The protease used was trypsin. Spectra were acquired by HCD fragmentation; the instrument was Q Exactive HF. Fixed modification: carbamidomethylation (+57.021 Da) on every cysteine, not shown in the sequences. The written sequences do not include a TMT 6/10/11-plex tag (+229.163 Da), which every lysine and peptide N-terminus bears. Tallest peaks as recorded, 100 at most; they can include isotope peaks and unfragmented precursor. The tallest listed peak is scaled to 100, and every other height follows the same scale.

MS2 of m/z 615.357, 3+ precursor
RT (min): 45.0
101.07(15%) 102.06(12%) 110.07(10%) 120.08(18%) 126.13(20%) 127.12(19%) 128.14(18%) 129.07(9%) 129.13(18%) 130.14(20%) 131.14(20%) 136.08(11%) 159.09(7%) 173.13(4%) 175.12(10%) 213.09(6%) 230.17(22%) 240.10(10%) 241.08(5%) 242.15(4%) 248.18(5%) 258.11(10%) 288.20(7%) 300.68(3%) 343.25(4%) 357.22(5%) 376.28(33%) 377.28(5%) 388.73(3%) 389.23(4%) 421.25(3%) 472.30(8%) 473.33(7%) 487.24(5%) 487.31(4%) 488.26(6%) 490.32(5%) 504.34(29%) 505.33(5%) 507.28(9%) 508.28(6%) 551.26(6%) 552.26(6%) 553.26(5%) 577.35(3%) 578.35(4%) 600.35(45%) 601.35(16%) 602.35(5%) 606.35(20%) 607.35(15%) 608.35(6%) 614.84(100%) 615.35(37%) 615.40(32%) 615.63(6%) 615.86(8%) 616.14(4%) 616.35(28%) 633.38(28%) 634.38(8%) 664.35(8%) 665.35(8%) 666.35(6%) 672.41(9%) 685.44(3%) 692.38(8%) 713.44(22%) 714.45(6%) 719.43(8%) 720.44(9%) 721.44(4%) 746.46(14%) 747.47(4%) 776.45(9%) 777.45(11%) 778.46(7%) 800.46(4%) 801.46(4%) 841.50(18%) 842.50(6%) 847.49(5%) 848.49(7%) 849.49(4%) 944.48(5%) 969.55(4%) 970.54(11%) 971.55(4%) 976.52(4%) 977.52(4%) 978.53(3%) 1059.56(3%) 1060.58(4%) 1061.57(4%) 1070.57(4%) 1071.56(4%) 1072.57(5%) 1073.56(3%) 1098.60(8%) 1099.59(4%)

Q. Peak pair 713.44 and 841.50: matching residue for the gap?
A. The difference is 128.06, which corresponds to glutamine (Q), residue mass 128.06.

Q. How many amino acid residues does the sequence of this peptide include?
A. It has 11 residues.

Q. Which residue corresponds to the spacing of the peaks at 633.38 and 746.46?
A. Gap of 113.08 observed, consistent with residue mass 113.08 for leucine or isoleucine (L/I).

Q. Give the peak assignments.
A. 376.28 = y1, 504.34 = y2, 633.38 = y3, 746.46 = y4, 343.25 = b1, 472.30 = b2, 600.35 = b3, 713.44 = b4, 841.50 = b5, 970.54 = b6, 1098.60 = b7, 685.44 = a4, 101.07 = immonium Q, 102.06 = immonium E, 230.17 = whole tag, 126.13 = reporter ion, 127.12 = reporter ion, 128.14 = reporter ion, 129.13 = reporter ion, 130.14 = reporter ion, 131.14 = reporter ion, 377.28 = y1 isotope, 505.33 = y2 isotope, 601.35 = b3 isotope, 602.35 = b3 2nd isotope, 634.38 = y3 isotope, 714.45 = b4 isotope, 747.47 = y4 isotope, 842.50 = b5 isotope, 971.55 = b6 isotope

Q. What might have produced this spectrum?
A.
  IEQLQEQLEQK, very strong, 99%
Likely co-fragmented peptide: YNVLGAETVLTQM[+15.9949]R [z=3] - 175.12 = y1, 507.28 = b2, 551.26 = y4, 606.35 = b3, 664.35 = y5, 719.43 = b4, 776.45 = b5, 847.49 = b6